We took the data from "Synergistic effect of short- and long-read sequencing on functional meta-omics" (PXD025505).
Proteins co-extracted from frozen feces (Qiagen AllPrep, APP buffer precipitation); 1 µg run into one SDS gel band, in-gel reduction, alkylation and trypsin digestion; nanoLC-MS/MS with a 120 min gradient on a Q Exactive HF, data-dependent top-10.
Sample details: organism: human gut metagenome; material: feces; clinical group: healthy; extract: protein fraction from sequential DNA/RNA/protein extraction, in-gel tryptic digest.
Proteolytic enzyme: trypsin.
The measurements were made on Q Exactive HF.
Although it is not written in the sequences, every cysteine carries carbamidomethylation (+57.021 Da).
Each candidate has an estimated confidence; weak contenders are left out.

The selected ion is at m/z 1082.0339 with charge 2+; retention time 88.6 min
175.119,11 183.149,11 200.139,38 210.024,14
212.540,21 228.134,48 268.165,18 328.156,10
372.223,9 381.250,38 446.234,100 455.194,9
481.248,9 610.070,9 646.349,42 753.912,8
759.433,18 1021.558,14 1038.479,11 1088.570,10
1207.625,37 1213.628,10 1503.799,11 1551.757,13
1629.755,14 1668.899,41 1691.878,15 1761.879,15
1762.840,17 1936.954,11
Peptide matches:
* NLSSPIDNDWYVITVPSSR - 90%
Modified residues: none
Elemental formula: C96H147N25O32
Calculated mass: 2162.0644 Da
Precursor mass error: -5.2 ppm
Backbone bonds with an ion: 8 of 18
Order taken from the database: N1-L2, P5-I6, D7-W10, Y11-V12, T14-V15, P16-S18
Annotation: 446.234 is y4, 228.134 is b2, 646.349 is y6, 200.139 is a2, 759.433 is y7, 1761.879 is y15, 1021.558 is y9, 1551.757 is y13, 175.119 is y1